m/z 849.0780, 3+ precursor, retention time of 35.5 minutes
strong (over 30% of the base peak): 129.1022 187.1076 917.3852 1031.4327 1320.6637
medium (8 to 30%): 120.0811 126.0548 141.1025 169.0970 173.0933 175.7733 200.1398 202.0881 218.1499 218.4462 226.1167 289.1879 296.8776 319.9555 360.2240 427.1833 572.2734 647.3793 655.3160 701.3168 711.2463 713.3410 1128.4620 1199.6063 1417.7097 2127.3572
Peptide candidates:
1. TNRAEETDNPPPPYSASASTVAAAK	very likely, 90%
Theoretical neutral mass: 2544.2092 Da | Precursor mass error: +1.2 ppm | Explained intensity: 59% | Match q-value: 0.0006
Marked peaks: 218.1499 (y(2)+) | 289.1879 (y(3)+) | 360.2240 (y(4)+) | 647.3793 (y(7)+) | 1320.6637 (y(14)+) | 1417.7097 (y(15)+) | 572.2734 (b(5)+) | 701.3168 (b(6)+) | 917.3852 (b(8)+) | 1031.4327 (b(9)+) | 129.1022 (y(1)-H2O+) | 200.1398 (y(2)-H2O+)

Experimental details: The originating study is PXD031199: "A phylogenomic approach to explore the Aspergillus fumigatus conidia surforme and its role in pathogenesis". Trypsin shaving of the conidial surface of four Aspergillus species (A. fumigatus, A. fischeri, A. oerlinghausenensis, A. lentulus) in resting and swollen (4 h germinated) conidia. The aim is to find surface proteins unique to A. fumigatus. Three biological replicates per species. Sample details: material: conidial surface peptides (trypsin shaving); medium: potato dextrose agar. Protein cleavage by trypsin. The mass spectrometer used for acquisition was Q Exactive HF.